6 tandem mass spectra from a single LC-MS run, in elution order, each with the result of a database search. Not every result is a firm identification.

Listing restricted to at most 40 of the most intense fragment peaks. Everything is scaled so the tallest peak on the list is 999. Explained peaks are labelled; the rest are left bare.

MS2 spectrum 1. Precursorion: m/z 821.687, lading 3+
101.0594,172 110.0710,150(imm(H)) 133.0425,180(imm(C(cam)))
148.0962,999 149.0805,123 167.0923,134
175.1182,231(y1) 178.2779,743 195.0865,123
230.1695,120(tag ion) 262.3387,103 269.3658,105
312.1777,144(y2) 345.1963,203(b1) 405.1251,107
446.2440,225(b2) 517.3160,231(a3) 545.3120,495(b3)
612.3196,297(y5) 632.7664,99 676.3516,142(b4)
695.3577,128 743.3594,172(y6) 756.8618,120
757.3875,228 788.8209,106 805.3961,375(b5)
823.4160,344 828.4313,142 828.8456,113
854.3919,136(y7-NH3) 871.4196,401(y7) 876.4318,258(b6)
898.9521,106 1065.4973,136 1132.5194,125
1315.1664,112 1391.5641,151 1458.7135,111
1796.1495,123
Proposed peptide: (tmt)-DTVMEAC(cam)C(cam)ADGH(ox)QMATQHR
Certainty: good
Lower-ranked matches: (tmt)-DTVMEAC(cam)C(cam)ADGHQM(ox)ATQHR (speculative)

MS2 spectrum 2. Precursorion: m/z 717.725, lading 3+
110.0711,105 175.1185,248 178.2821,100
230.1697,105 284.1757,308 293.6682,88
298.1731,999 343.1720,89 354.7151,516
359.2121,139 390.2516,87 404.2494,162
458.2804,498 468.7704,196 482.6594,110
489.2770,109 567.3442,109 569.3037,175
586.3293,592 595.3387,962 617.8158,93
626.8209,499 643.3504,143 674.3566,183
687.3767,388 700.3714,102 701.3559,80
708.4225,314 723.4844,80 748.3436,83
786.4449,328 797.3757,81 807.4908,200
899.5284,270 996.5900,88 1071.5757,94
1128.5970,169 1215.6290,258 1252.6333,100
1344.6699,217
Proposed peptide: none found

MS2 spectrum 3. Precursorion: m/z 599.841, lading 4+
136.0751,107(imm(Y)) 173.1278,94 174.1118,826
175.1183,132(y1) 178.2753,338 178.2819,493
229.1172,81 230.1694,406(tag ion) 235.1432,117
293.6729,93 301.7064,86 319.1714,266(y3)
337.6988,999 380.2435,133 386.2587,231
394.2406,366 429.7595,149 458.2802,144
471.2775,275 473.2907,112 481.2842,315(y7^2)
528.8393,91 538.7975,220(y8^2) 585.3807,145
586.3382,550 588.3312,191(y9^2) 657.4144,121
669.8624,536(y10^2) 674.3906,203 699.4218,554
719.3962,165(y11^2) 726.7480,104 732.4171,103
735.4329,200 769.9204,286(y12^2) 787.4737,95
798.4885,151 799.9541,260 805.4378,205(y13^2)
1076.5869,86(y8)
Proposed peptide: (tmt)-VK(succ)DLATVYVDAVK(tmt)DSGR isolated at M+2
Certainty: good
Lower-ranked matches: n/a

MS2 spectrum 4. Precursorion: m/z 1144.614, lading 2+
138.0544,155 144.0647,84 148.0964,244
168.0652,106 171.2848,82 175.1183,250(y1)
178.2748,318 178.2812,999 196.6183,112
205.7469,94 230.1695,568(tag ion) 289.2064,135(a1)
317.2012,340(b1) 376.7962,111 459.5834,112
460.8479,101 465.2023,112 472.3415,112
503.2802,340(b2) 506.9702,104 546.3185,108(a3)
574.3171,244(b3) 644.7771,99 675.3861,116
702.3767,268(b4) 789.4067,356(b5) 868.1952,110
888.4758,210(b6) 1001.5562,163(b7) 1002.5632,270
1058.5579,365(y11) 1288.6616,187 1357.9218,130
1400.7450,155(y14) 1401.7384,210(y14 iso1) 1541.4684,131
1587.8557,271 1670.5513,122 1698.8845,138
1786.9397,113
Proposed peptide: (tmt)-SWAQSVLTQPASVSGSLGQR
Certainty: good
Lower-ranked matches: n/a

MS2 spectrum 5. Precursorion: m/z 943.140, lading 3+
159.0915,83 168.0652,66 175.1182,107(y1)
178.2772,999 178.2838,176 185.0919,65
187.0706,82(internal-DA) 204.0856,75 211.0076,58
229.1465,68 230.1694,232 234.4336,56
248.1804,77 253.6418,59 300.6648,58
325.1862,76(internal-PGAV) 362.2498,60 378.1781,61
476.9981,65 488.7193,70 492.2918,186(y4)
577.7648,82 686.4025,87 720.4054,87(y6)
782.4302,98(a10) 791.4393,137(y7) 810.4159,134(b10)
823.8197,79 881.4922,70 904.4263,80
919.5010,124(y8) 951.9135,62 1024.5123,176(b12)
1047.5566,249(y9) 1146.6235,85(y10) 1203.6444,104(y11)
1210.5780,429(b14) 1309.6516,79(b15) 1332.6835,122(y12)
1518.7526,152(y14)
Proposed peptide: GSRPGAVGGAVDADVGEEGVQQALDFAVR
Certainty: good
Lower-ranked matches: n/a

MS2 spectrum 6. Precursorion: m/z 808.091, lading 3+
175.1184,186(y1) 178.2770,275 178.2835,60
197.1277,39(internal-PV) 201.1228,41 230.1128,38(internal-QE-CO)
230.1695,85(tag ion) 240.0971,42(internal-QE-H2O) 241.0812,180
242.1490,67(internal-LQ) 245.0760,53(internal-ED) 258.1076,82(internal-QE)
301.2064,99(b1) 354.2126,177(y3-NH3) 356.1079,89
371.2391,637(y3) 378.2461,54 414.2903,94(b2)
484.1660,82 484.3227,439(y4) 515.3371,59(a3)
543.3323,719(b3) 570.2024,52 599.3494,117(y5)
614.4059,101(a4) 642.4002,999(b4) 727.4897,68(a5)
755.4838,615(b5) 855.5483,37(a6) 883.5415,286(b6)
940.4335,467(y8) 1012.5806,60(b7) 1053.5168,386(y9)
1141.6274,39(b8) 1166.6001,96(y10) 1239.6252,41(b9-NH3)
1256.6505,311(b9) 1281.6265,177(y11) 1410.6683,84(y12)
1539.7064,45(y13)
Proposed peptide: (tmt)-ALEVLQEEDLID(-h2o)EDDIPVR
Certainty: speculative
Lower-ranked matches: (tmt)-ALEVLQEEDLIDED(-h2o)DIPVR (speculative); (tmt)-ALEVLQEEDLIDE(-h2o)DDIPVR (speculative)

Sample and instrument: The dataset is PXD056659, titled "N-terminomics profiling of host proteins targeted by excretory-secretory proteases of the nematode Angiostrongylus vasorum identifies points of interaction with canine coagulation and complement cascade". Species in the dataset: Canis lupus familiaris and Angiostrongylus vasorum. Sample conditions: material: serum; health: healthy; tmt channels: Angiostrongylus vasorum ESP-treated and PBS control, 5 dogs each; extract: post-polymer N-terminal peptides (TAILS). The protein sample was treated with trypsin for digestion. The spectra come from Orbitrap Fusion Lumos, and fragmentation was by HCD.